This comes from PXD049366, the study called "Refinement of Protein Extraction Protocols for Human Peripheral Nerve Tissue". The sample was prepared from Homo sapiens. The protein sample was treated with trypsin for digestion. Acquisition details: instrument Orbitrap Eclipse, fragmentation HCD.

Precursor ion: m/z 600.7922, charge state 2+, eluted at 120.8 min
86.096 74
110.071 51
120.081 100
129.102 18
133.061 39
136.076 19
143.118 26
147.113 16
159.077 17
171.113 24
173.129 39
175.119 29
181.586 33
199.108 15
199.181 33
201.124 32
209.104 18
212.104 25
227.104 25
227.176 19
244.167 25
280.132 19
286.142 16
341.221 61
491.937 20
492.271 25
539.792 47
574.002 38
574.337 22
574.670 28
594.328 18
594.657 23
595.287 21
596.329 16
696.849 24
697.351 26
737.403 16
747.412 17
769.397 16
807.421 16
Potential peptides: {"SLEYLDLSFN": "less likely"}
Neutral mass: 1199.570 Da
What each peak is:
mz,ion
133.06,y1
280.13,y2
201.12,b2
173.13,a2
86.10,immonium L/I
120.08,immonium F
136.08,immonium Y